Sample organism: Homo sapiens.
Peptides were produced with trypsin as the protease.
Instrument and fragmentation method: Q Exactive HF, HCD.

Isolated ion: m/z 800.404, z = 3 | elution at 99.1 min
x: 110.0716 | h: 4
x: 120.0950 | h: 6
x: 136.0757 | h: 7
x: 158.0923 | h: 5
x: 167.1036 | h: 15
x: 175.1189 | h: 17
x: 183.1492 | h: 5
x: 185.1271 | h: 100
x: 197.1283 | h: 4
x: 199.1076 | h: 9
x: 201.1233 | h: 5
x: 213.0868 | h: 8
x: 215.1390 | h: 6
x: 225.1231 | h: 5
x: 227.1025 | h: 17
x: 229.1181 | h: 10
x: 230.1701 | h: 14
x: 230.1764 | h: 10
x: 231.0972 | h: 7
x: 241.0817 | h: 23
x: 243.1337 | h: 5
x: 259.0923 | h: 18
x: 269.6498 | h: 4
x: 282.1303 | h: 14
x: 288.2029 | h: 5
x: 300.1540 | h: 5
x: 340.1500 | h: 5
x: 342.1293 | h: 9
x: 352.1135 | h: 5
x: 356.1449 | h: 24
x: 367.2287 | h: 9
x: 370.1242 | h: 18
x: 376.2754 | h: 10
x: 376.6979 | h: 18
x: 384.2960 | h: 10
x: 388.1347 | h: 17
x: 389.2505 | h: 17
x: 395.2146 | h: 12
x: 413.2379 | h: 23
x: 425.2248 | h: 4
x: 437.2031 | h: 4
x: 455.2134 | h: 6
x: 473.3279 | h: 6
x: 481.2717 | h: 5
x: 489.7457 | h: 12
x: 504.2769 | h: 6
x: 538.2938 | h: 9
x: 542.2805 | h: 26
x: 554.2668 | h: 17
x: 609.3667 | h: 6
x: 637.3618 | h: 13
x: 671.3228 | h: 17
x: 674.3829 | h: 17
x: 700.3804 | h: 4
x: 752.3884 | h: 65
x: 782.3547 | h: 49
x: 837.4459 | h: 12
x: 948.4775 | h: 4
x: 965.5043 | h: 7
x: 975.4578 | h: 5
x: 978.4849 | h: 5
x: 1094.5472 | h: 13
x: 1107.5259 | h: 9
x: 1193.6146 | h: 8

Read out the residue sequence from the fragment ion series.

The uncharged mass of the precursor at m/z 800.404 (3+) is 2398.190 Da.

y series read C-terminus first; origin at water plus a proton (19.018):
y1 175.1189: +156.1011 = R
y2 288.2029: +113.0840 = L/I
y3 389.2505: +101.0476 = T
y4 504.2769: +115.0264 = D
y6 674.3829: +170.1060 = a gap that may be A + V, or G + L/I (this step gives no order)
y7 837.4459: +163.0630 = Y
y8 965.5043: +128.0584 = Q
y9 1094.5472: +129.0429 = E
y10 1193.6146: +99.0674 = V
Last y -> MH+ (whole peptide): 1205.58 = a gap, not read here

b series | from N-terminus | start H+ (1.007):
b1 367.2287: +366.2214 = H with the terminal +229.16
b2 481.2717: +114.0430 = N
b3 538.2938: +57.0221 = G
b4 637.3618: +99.0680 = V
b5 752.3884: +115.0266 = D
b7 978.4849: +226.0965 = a gap that may be E + P (this step gives no order)
b8 1107.5259: +129.0410 = E

Between the cleavages of b 1107.5259 and y 1193.6146, by the precursor mass: 99.06 = V

Reading, N- to C-terminus: (tmt)-HNGVD[226.0965]EVVEQY[170.1060]DTLR (unresolved stretches are given as masses). L is written for L/I.

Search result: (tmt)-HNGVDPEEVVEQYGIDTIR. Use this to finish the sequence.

226.0965 = PE (calculated 226.095)
170.1060 = GI (calculated 170.106)
Calculated mass 2398.197 Da; observed 2398.190 Da.

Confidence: high
Fragment ions: 110.0716 is imm. H, 136.0757 is imm. Y, 158.0923 is y1-NH3, 175.1189 is y1, 230.1701 is whole tag, 269.6498 is b3 2+, 288.2029 is y2, 342.1293 is int. DPE, 356.1449 is int. PEE, 367.2287 is b1, 376.6979 is b5 2+, 389.2505 is y3, 425.2248 is b6 2+, 455.2134 is int. PEEV, 481.2717 is b2, 489.7457 is b7 2+, 504.2769 is y4, 538.2938 is b3, 554.2668 is b8 2+, 609.3667 is a4, 637.3618 is b4, 674.3829 is y6, 752.3884 is b5, 837.4459 is y7, 948.4775 is b15 2+, 965.5043 is y8, 978.4849 is b7, 1094.5472 is y9, 1107.5259 is b8, 1193.6146 is y10